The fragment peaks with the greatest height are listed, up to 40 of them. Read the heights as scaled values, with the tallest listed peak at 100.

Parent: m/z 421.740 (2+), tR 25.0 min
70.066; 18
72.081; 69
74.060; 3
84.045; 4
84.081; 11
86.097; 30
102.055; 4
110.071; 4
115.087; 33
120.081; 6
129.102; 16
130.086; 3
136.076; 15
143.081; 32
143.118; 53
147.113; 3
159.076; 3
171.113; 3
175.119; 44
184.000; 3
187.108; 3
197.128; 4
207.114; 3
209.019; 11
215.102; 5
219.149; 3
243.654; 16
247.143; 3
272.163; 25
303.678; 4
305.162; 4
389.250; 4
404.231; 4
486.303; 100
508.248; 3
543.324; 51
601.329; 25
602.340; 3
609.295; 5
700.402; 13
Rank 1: AAVDPTLR (99%)
Chemical formula: C36H63N11O12
Monoisotopic mass: 841.4658 Da
Intensity explained: 70%
Bonds covered: 5 of 7
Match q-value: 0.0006
Neutral mass: 841.465 Da
Order not fixed by the main ion series: T6-L7
Explained peaks: Imm-P = 70.066; Imm-V = 72.081; Imm-T = 74.060; Imm-L/I = 86.097; a2+ = 115.087; b2+ = 143.081; internal AV-CO = 143.118; internal AV = 171.113; y1+ = 175.119; internal VD-CO = 187.108; internal VD = 215.102; y4++ = 243.654; y3+ = 389.250; y4+ = 486.303; y5+ = 601.329; y6+ = 700.402

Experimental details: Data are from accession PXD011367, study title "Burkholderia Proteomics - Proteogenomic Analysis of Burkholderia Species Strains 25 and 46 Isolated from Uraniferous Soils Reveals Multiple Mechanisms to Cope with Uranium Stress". Sample from Burkholderia sp. H5.7(2011). Recorded for this sample: strain: SRS-46; genome: SAMN08567954; material: cells; treatment: untreated (no uranium); dose: 0 µM uranium; time: 1 day; medium: 4 M medium with 0.04% yeast extract. The protease used was trypsin. The data come from Q Exactive.